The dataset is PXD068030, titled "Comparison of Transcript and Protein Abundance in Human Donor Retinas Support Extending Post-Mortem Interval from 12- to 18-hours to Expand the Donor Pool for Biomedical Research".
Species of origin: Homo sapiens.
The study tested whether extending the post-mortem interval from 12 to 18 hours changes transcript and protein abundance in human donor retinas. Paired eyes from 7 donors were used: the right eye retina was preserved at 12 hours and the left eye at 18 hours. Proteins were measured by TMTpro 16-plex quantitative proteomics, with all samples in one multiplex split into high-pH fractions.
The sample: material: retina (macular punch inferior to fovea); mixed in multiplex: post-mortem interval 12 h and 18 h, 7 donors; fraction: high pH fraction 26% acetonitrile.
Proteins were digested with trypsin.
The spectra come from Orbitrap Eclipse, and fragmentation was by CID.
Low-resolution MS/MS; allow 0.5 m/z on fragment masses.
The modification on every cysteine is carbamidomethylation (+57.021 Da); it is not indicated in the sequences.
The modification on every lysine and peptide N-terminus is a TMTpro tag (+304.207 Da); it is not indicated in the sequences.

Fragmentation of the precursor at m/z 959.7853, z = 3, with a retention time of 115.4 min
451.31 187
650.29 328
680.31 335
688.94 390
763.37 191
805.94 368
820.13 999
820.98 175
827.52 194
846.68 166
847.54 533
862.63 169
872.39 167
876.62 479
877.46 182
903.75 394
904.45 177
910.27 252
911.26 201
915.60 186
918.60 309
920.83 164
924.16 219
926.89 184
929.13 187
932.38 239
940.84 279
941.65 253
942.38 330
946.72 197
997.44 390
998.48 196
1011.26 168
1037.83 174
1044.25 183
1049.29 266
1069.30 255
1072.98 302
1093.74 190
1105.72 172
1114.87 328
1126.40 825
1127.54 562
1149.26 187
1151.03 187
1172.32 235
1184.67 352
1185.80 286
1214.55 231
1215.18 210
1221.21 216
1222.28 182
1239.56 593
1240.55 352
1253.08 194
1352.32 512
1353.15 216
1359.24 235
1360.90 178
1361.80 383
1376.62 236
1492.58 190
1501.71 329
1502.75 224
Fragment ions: y5 650.29, y6 763.37, y7 910.27, y8 997.44, y9 1126.40, y10 1239.56, y11 1376.62, y11++ 688.94, y14++ 847.54, b3 680.31, b4 827.52, b7 1184.67, b10 1501.71, b11++ 820.13, b12++ 876.62, b13++ 940.84, b16++ 1114.87, b18++ 1214.55, b20++ 1352.32, b15-H2O++ 1049.29, b16-H2O++ 1105.72, y8 iso1 998.48, y9 iso1 1127.54, b7 iso1 1185.80, y10 iso1 1240.55, b10 iso1 1502.75
Proposed sequence: DLFFELDAMDHLESFIAECDR (99%)
Chemical formula: C121[13C]7H190N28[15N]2O41S2; Precursor mass error: +0.7 ppm; Intensity explained: 54%; Cleavages seen: 12 of 20; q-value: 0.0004; Protein match: Putative RNA-binding protein Luc7-like 1 (LUC7L, Q9NQ29); Protein positions: 79-99; Species: Homo sapiens; Residues the ladder does not order: D1-F3, E5-D7, A8-D10, A17-E18, C19-D20